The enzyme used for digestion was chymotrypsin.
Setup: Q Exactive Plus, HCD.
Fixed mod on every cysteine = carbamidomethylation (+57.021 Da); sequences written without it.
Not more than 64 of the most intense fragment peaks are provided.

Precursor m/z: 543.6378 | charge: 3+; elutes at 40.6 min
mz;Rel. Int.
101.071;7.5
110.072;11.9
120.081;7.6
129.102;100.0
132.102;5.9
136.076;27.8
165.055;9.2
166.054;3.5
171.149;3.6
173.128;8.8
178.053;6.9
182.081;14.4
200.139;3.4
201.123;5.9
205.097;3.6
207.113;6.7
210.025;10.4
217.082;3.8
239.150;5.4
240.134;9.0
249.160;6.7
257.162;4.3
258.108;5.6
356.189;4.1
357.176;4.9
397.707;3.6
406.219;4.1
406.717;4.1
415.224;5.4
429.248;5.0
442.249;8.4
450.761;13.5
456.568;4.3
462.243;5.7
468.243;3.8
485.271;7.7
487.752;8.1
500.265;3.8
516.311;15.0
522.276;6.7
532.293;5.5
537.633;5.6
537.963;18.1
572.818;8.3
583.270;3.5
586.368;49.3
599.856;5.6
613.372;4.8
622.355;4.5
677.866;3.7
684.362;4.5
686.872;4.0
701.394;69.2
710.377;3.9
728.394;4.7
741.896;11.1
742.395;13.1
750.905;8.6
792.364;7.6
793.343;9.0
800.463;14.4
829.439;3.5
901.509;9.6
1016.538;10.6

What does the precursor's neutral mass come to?
Mass (neutral) 1627.892 Da, computed as (m/z − 1.00728) × 3.

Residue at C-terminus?
L/I, that is, leucine or isoleucine.

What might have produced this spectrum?
KQEVKDTVDGQRIL, 99%

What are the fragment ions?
[(701.39, "y6"), (586.37, "y5"), (537.96, "prec-NH3 3+"), (800.46, "y7"), (742.40, "y13-NH3 2+"), (741.90, "y13-H2O 2+"), (1016.54, "y9"), (901.51, "y8"), (240.13, "b2-NH3"), (173.13, "int TV-CO"), (750.91, "y13 2+"), (572.82, "y10 2+"), (485.27, "b4"), (120.08, "b2-H2O 2+"), (101.07, "immonium Q"), (522.28, "b9 2+"), (201.12, "int TV"), (132.10, "y1"), (537.63, "prec-H2O 3+"), (258.11, "int QE"), (239.15, "b2-H2O"), (415.22, "b7 2+"), (357.18, "int QEV"), (613.37, "b5"), (728.39, "b6"), (684.36, "y6-NH3"), (622.36, "y11 2+"), (257.16, "b2"), (356.19, "b6-NH3 2+"), (406.72, "b7-H2O 2+ M+1"), (406.22, "b7-H2O 2+"), (686.87, "y12 2+"), (710.38, "b6-H2O"), (217.08, "int DT"), (468.24, "b4-NH3"), (677.87, "y12-H2O 2+"), (829.44, "b7")]